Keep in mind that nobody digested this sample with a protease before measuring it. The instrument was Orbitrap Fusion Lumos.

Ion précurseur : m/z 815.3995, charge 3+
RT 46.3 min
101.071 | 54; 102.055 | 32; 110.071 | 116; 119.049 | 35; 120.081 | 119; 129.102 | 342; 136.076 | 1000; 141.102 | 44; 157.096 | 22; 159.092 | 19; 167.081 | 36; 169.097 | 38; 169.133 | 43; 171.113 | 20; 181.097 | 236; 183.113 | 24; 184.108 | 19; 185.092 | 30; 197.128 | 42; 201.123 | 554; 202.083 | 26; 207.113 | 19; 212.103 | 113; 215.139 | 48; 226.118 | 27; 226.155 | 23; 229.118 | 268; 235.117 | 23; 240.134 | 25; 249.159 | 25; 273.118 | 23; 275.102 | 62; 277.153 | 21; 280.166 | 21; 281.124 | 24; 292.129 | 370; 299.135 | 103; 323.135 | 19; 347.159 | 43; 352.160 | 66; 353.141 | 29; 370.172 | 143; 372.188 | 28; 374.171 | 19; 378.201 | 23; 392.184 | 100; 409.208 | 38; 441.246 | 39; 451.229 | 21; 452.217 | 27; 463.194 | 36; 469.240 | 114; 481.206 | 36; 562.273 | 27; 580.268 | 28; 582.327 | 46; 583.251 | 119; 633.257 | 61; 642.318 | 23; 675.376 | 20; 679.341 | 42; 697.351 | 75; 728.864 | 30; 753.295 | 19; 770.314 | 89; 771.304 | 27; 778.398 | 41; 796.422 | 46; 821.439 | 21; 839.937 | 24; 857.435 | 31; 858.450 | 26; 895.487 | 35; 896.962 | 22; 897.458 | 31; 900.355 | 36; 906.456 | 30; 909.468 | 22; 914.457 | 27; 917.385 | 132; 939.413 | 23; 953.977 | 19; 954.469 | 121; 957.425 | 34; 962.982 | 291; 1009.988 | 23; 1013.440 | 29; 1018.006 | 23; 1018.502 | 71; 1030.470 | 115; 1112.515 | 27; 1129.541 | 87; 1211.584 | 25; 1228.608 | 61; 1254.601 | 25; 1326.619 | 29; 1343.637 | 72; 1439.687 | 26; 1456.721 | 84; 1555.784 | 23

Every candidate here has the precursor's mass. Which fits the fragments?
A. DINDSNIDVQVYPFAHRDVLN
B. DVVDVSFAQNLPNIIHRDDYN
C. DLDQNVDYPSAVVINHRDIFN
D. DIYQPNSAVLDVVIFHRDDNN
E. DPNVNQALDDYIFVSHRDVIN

It's D: DIYQPNSAVLDVVIFHRDDNN.

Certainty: 99%
Peak identities:
Y immonium 136.076
a2 201.123
internal-YQ 292.129
y17++ 962.982
b2 229.118
internal-PNSA 370.172
y7 917.385
y17-NH3++ 954.469
F immonium 120.081
H immonium 110.071
y8 1030.470
internal-PNSAV 469.240
internal-PN 212.103
internal-PNS 299.135
b3 392.184
y6 770.314
y9 1129.541
y12 1456.721
y11 1343.637
y18-NH3++ 1018.502
y5 633.257
y10 1228.608
Q immonium 101.071
internal-PNSAVL 582.327
y13++ 778.398
y7-NH3 900.355
b16-H2O++ 897.458
y15++ 857.435
y12++ 728.864
y8-NH3 1013.440
y11-NH3 1326.619
internal-NSAV 372.188
y16++ 914.457
y9-NH3 1112.515
internal-QP 226.118
y12-NH3 1439.687
internal-NS 202.083
y10-NH3 1211.584
internal-IY-CO 249.159
internal-PNS-H2O 281.124
y13 1555.784
internal-NSA 273.118
y18-H2O++ 1018.006
internal-IY 277.153
internal-AV 171.113
b3-H2O 374.171
y6-NH3 753.295
y17-H2O++ 953.977
internal-PN-CO 184.108